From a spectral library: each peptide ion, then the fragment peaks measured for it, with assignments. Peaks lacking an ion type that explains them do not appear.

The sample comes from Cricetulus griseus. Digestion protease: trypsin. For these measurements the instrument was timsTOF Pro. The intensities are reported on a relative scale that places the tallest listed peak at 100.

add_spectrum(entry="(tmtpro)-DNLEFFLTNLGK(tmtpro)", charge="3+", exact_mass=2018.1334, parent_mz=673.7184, ms2={
    120.08: (100.0, "immonium F"),
    451.32: (8.3, "y(1)"),
    508.34: (20.6, "y(2)"),
    534.28: (18.1, "b(2)"),
    621.42: (10.2, "y(3)"),
    647.37: (20.5, "b(3)"),
    735.47: (9.8, "y(4)"),
    748.41: (12.2, "a(4)"),
    776.41: (68.7, "b(4)"),
    819.49: (2.9, "y(5)-NH3"),
    836.51: (6.6, "y(5)"),
    895.48: (5.7, "a(5)"),
    905.47: (3.1, "b(5)-H2O"),
    923.48: (44.3, "b(5)"),
    1070.54: (7.5, "b(6)")
})
Conf.: high

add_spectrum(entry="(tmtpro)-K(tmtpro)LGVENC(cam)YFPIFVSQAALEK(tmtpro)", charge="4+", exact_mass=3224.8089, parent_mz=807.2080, ms2={
    120.08: (58.6, "immonium F"),
    136.08: (30.8, "immonium Y"),
    451.32: (17.4, "y(1)"),
    562.35: (6.4, "y(2)-H2O"),
    580.36: (14.0, "y(2)"),
    693.44: (16.7, "y(3)"),
    764.48: (19.1, "y(4)"),
    835.52: (7.5, "y(5)"),
    1249.76: (8.7, "b(6)"),
    1381.80: (11.3, "a(7)"),
    1409.80: (33.2, "b(7)"),
    1544.87: (11.0, "a(8)"),
    1555.85: (5.1, "b(8)-NH3"),
    1572.86: (64.3, "b(8)"),
    1719.94: (100.0, "b(9)"),
    1930.07: (19.5, "b(11)")
})
Conf.: high

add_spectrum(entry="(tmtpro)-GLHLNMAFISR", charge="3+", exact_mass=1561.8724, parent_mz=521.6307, ms2={
    110.07: (100.0, "immonium H"),
    120.08: (49.2, "immonium F"),
    191.12: (2.6, "internal-AF-CO"),
    219.11: (1.6, "internal-AF"),
    228.13: (1.9, "internal-LN"),
    245.12: (3.0, "y(2)-NH3"),
    317.12: (10.9, "internal-NMA"),
    334.23: (2.5, "a(1)"),
    350.15: (1.4, "internal-MAF"),
    362.23: (18.3, "b(1)"),
    375.23: (2.0, "y(3)"),
    420.26: (1.6, "b(5)²⁺"),
    447.32: (18.1, "a(2)"),
    475.32: (28.8, "b(2)"),
    584.38: (3.7, "a(3)"),
    593.34: (5.0, "y(5)"),
    612.37: (5.3, "b(3)"),
    724.38: (4.5, "y(6)"),
    821.40: (2.8, "y(7)-NH3"),
    838.42: (11.8, "y(7)"),
    951.51: (3.6, "y(8)")
})
Conf.: high